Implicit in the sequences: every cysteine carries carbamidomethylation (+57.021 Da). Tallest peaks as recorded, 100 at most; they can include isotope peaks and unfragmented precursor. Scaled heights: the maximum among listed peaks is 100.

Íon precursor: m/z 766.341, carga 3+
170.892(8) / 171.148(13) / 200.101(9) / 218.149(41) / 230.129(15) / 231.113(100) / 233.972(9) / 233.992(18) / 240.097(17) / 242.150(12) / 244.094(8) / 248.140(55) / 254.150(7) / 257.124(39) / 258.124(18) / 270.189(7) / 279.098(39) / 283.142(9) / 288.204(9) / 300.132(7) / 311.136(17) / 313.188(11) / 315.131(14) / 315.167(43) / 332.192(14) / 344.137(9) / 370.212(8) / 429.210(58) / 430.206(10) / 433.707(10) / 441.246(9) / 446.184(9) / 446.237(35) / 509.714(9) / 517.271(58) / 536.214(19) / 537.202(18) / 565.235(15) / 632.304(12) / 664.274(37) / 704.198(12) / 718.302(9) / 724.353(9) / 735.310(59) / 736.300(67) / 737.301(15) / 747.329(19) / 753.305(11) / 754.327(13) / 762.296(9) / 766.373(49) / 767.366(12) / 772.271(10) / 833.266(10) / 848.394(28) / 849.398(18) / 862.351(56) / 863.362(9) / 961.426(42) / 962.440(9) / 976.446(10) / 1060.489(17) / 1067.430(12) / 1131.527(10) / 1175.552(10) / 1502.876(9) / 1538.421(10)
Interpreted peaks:
  218.149 y_2 +AK
  332.192 y_3 +N
  446.237 y_4 +N
  517.271 y_5 +A
  632.304 y_6 +D
  747.329 y_7 +D
  862.351 y_8 +D
  961.426 y_9 +V
  1060.489 y_10 +V
  1131.527 y_11 +A
  315.167 y_3-NH3
  429.210 y_4-NH3
  300.132 ANN internal
  313.188 QAL internal
  315.131 DQA internal
  863.362 y_8 isotope
Peptide candidates:
- [Carbamyl]-QFYDQALQ[Deamidated]QAVVDDDANNAK 25%
- [Carbamyl]-QFYDQ[Deamidated]ALQQAVVDDDANNAK 20%
- [Carbamyl]-Q[Deamidated]FYDQALQQAVVDDDANNAK 15%
- [Carbamyl]-QFYDQALQQ[Deamidated]AVVDDDANNAK 15%
- none of these 25%
The peaks do not settle the modification site.

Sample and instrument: The sample analysed here came from Homo sapiens. Recorded for this sample: material: lung tissue; clinical group: lung squamous cell carcinoma tumor; method: label-free LC-MS/MS, Q Exactive, basic reversed-phase fractionation; fraction: bRPLC fraction 07. Digestion protease: trypsin. Precursor fragmentation: HCD.